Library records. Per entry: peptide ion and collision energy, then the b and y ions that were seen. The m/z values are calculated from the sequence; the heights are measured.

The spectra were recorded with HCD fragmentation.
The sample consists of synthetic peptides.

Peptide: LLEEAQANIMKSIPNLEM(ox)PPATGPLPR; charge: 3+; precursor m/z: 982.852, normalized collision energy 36
(905.5203,999) (y9)
(1441.7720,420) (b13)
(808.4676,340) (y8)
(227.1754,250) (b2)
(453.2638,240) (y9^2)
(539.3300,140) (y5)
(982.5204,140) (b9)
(1052.5558,140) (y10)
(640.3777,120) (y6)
(1505.7781,110) (y14)
(356.2180,90) (b3)
(869.4363,90) (b8)
(1181.5983,90) (y11)
(711.4148,70) (y7)
(755.3934,50) (b7)
(272.1717,40) (y2)
(404.7374,40) (y8^2)
(721.3896,40) (b13^2)
(175.1190,30) (y1)
(485.2606,30) (b4)
(556.2977,30) (b5)

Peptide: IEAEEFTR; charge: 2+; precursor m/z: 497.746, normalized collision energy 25
(752.3574,999) (y6)
(243.1339,569) (b2)
(881.4000,270) (y7)
(681.3203,140) (y5)
(552.2776,120) (y4)
(423.2350,70) (y3)
(314.1711,60) (b3)
(276.1666,30) (y2)
(175.1190,20) (y1)
(443.2137,20) (b4)
(376.6823,10) (y6^2)
(441.2036,10) (y7^2)

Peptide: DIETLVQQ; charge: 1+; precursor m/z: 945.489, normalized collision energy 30
(459.2086,999) (b4)
(229.1183,565) (b2)
(358.1609,452) (b3)
(275.1350,434) (y2)
(572.2926,302) (b5)
(671.3610,151) (b6)
(147.0764,113) (y1)
(374.2034,113) (y3)

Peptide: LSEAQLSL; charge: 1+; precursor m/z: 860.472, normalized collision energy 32
(529.2617,999) (b5)
(401.2031,974) (b4)
(201.1234,400) (b2)
(219.1339,300) (y2)
(642.3457,250) (b6)
(330.1660,225) (b3)
(729.3777,200) (b7)
(332.2180,100) (y3)

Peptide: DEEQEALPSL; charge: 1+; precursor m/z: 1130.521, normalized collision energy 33
(316.1867,999) (y3)
(631.2206,899) (b5)
(245.0768,829) (b2)
(374.1194,759) (b3)
(702.2577,749) (b6)
(502.1780,490) (b4)
(429.2708,360) (y4)
(815.3417,130) (b7)
(219.1339,120) (y2)
(132.1019,10) (y1)

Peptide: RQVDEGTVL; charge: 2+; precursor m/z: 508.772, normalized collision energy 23
(786.3741,999) (b7)
(885.4424,559) (b8)
(231.1703,280) (y2)
(132.1019,250) (y1)
(393.6907,190) (b7^2)
(443.2249,80) (b8^2)
(628.3049,70) (b5)
(685.3264,70) (b6)
(384.2354,30) (b3)
(343.1668,20) (b6^2)

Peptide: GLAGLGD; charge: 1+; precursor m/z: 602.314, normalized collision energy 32
(299.1714,999) (b4)
(171.1128,519) (b2)
(242.1499,390) (b3)
(191.0663,340) (y2)
(412.2554,240) (b5)
(304.1503,190) (y3)
(432.2089,180) (y5)
(361.1718,110) (y4)
(469.2769,40) (b6)

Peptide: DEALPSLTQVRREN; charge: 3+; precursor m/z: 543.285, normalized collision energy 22
(600.3282,999) (y10^2)
(692.3888,340) (y12^2)
(316.1139,290) (b3)
(245.0768,150) (b2)
(656.8702,140) (y11^2)
(429.1980,90) (b4)
(551.8018,10) (y9^2)
(683.8755,10) (b12^2)

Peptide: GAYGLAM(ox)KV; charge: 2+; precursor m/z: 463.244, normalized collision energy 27
(634.3593,999) (y6)
(399.2149,659) (y7^2)
(464.2537,430) (y4)
(797.4226,360) (y7)
(577.3378,250) (y5)
(246.1812,140) (y2)
(129.0659,130) (b2)
(349.1506,130) (b4)
(393.2166,120) (y3)
(292.1292,100) (b3)
(118.0863,40) (y1)
(462.2347,40) (b5)
(289.1725,30) (y5^2)
(808.4022,30) (b8)
(404.7047,20) (b8^2)
(434.7335,20) (y8^2)
(533.2719,20) (b6)

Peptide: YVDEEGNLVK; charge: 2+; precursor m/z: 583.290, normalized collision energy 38
(903.4418,999) (y8)
(246.1812,609) (y2)
(530.3297,609) (y5)
(147.1128,579) (y1)
(263.1390,509) (b2)
(359.2653,450) (y3)
(659.3723,330) (y6)
(788.4149,270) (y7)
(378.1660,260) (b3)
(1002.5102,210) (y9)
(473.3082,180) (y4)
(507.2086,50) (b4)
(920.3996,10) (b8)

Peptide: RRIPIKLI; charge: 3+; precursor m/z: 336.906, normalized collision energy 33
(382.7663,999) (b6^2)
(132.1019,210) (y1)
(318.7188,120) (b5^2)
(262.1768,80) (b4^2)
(157.1084,70) (b2^2)
(764.5253,70) (b6)
(636.4304,60) (b5)
(313.2095,50) (b2)
(439.3083,50) (b7^2)
(213.6504,30) (b3^2)
(245.1860,30) (y2)
(373.2809,20) (y3)
(426.2935,20) (b3)

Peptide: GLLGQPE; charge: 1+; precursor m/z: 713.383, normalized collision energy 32
(245.1132,999) (y2)
(430.1932,370) (y4)
(284.1969,320) (b3)
(171.1128,240) (b2)
(341.2183,160) (b4)
(469.2769,110) (b5)
(148.0604,50) (y1)
(543.2773,30) (y5)